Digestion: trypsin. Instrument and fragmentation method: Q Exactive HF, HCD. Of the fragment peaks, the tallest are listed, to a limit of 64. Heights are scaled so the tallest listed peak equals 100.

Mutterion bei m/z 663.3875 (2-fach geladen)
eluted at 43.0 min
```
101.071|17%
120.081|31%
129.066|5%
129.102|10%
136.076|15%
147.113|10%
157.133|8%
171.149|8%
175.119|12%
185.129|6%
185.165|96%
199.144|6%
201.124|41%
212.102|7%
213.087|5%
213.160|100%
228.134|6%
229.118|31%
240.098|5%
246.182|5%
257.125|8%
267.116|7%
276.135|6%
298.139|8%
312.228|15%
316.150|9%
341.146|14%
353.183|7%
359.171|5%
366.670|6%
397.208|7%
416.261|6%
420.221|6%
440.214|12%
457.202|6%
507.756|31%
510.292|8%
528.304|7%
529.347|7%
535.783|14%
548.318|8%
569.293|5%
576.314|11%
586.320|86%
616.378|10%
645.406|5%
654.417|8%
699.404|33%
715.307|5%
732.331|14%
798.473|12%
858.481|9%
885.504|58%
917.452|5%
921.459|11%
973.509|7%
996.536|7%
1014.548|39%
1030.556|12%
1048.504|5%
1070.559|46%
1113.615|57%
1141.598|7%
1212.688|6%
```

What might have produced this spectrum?
IVVESVLPNEVK
ID confidence: 99%

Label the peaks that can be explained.
ion	m/z
y1	147.113
y2	246.182
y5	586.320
y6	699.404
y7	798.473
y8	885.504
y9	1014.548
y10	1113.615
y11	1212.688
b2	213.160
b3	312.228
b5	528.304
y1-H2O	129.102
y5-NH3	569.293
y9-H2O	996.536
b5-H2O	510.292
a2	185.165
int VV-CO	171.149
int VV	199.144
int VE-CO	201.124
int PN	212.102
int VE	229.118
int VES-H2O	298.139
int VES	316.150
int PNE	341.146
int PNEV	440.214

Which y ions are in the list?
y1, y2, y5, y6, y7, y8, y9, y10 and y11.

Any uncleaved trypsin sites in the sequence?
No, none.

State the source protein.
Sll1714 protein (sll1714, P73416), residues 85 to 96.